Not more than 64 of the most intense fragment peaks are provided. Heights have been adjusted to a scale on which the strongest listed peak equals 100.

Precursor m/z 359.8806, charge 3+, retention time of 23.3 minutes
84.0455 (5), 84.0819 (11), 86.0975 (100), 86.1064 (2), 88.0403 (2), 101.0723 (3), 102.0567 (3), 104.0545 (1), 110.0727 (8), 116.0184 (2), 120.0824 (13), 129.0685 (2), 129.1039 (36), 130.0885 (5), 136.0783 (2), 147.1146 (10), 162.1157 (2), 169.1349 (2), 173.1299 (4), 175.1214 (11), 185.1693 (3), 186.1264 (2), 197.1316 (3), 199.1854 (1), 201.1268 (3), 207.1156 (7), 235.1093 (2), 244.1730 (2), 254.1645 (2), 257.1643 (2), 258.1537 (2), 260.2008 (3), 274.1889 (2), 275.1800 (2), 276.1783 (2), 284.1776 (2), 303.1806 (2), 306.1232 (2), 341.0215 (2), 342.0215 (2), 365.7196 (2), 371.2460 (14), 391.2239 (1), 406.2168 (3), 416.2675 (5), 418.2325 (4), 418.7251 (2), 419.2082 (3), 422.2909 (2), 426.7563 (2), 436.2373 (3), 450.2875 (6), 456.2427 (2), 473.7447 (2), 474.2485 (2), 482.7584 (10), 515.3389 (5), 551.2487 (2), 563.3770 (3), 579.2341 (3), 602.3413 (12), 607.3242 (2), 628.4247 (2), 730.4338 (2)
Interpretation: LSFKPVMQK (prob. 90%)
Modifications: none | Formula: C50H84N12O12S | Bonds covered: 6 of 8 | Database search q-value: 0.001 | Neutral mass: 1076.620 Da | Order not shown by the fragments: L1-S2, P5-V6
Ions assigned:
84.0455 imm. Q-17
84.0819 imm. K-17
86.0975 imm. L/I
101.0723 imm. Q
104.0545 imm. M
120.0824 imm. F
129.1039 y(1)-18
130.0885 y(1)-17
147.1146 y(1)
169.1349 int PV-28
173.1299 a(2)
197.1316 int PV
201.1268 b(2)
207.1156 int SF-28
235.1093 int SF
257.1643 y(2)-18
275.1800 y(2)
365.7196 y(6)^2
406.2168 y(3)
474.2485 y(8)-17^2
602.3413 y(5)
730.4338 y(6)

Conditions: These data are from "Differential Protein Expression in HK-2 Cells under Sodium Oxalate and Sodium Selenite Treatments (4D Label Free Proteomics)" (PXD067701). Sample origin: Homo sapiens. The sample: strain: HK-2; material: cells. Cleavage enzyme: trypsin. Instrument: Q Exactive (fragmentation by HCD).